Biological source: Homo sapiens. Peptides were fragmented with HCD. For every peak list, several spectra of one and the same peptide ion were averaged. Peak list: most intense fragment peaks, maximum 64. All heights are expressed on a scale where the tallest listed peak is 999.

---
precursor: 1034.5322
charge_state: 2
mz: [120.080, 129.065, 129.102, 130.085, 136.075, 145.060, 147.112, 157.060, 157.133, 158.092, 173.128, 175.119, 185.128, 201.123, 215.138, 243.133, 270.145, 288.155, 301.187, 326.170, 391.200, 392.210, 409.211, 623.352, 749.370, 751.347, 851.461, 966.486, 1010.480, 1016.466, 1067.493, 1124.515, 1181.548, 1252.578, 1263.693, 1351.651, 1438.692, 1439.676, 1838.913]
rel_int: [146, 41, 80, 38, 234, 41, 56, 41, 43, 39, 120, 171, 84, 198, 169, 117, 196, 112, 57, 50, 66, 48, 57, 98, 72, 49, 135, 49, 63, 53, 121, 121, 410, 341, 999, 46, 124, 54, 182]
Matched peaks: 175.119 -> y1 | 749.370 -> y9 | 1010.480 -> y12 | 1067.493 -> y13 | 1124.515 -> y14 | 1181.548 -> y15 | 1252.578 -> y16 | 1351.651 -> y17 | 1438.692 -> y18 | 1838.913 -> y22 | 158.092 -> y1-NH3 | 270.145 -> int. SIS-H2O | 288.155 -> int. SIS | 120.080 -> immonium F | 1439.676 -> y18 isotope
Putative peptide: TKSISISVAGGGGGFGAAGGFGGR, probability 0.90
Modified residues: none; Calculated monoisotopic mass: 2067.0498 Da; Explained intensity: 43%; Cleavages seen: 10 of 23; Protein match: Keratin, type II cytoskeletal 2 epidermal (KRT2, P35908); Protein positions: 69-92; Order taken from the database: T1-K2, S3-I6, G13-F15, G16-G23